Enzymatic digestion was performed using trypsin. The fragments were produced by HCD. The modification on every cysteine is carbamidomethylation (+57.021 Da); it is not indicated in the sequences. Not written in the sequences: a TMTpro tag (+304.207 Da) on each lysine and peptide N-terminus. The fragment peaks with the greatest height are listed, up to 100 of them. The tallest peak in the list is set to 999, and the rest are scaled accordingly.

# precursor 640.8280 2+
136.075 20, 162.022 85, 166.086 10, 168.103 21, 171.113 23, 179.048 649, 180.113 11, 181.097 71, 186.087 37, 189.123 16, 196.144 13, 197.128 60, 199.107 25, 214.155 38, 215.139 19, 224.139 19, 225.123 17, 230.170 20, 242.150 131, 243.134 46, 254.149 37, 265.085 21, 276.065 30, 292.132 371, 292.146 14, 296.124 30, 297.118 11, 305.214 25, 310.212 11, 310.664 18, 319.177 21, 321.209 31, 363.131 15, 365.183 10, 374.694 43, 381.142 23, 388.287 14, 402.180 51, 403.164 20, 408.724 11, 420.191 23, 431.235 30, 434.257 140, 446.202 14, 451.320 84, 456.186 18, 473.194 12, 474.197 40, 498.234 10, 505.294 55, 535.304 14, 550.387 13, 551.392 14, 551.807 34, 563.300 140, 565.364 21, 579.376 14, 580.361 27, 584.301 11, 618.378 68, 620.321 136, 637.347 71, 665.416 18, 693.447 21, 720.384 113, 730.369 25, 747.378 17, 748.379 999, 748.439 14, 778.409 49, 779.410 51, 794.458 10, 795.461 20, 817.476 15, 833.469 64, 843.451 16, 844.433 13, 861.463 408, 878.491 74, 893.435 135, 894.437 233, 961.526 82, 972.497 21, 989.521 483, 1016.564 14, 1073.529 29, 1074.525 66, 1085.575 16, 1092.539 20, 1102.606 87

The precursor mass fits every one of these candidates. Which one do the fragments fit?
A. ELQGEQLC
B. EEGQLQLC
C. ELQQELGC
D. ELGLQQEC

Option B: EEGQLQLC. The b and y ions that match come to 7 for A, 10 for B, 3 for C and 3 for D.

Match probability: 99%
Annotated peaks:
179.048 → y1+
186.087 → int. GQ
214.155 → int. QL-CO
242.150 → int. QL
292.132 → y2+
305.214 → whole tag
402.180 → y3-H2O+
403.164 → y3-NH3+
420.191 → y3+
434.257 → b1+
535.304 → a2+
563.300 → b2+
620.321 → b3+
720.384 → a4+
730.369 → b4-H2O+
748.379 → b4+
833.469 → a5+
843.451 → b5-H2O+
844.433 → b5-NH3+
861.463 → b5+
961.526 → a6+
972.497 → b6-NH3+
989.521 → b6+
1085.575 → b7-NH3+
1102.606 → b7+